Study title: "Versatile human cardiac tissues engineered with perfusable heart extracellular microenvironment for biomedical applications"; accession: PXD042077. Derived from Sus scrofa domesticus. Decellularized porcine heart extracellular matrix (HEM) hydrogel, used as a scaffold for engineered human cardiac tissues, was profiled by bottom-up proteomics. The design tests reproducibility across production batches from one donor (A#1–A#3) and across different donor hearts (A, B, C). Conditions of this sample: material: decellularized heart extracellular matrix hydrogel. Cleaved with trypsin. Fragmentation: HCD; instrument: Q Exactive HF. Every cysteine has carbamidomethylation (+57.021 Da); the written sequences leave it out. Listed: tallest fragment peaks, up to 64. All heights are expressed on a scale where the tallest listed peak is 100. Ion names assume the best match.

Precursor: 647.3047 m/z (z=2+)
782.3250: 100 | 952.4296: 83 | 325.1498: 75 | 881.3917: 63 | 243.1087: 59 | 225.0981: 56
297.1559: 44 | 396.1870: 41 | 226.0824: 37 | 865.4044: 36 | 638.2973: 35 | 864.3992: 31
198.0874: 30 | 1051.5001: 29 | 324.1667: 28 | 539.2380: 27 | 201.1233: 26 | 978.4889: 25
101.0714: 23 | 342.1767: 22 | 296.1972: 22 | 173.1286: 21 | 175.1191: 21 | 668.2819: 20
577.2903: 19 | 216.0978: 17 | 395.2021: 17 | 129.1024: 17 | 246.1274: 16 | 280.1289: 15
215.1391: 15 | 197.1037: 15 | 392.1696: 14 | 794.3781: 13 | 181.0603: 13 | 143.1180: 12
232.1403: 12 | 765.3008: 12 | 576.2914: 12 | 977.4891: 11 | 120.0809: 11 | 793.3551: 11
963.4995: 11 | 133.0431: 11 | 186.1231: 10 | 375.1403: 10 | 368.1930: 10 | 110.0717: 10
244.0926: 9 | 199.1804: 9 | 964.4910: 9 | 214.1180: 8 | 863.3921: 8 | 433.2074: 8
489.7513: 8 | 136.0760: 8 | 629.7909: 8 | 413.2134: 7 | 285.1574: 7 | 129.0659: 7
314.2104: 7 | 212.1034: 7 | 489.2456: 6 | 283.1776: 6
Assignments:
y1 +R: 175.1191
y2 +G: 232.1403
y3 +C: 392.1696
y4 +F: 539.2380
y5 +E: 668.2819
y6 +N: 782.3250
y7 +V: 881.3917
y8 +A: 952.4296
y9 +V: 1051.5001
b2 +QN: 243.1087
b3 +V: 342.1767
b4 +A: 413.2134
y3-NH3: 375.1403
y6-NH3: 765.3008
b2-H2O: 225.0981
b2-NH3: 226.0824
b3-H2O: 324.1667
b3-NH3: 325.1498
b4-H2O: 395.2021
b4-NH3: 396.1870
a1: 101.0714
precursor-H2O^2: 638.2973
internal NV-CO: 186.1231
internal NV: 214.1180
internal NE-CO: 216.0978
internal NE: 244.0926
internal NVA: 285.1574
Imm-F: 120.0809
Imm-C(cam): 133.0431
Top hit: QNVAVNEFCGR
P(correct): 99%
PTMs: only the fixed ones
Error: +1.3 ppm
Matched intensity: 62%
Cleavages seen: 9 of 10
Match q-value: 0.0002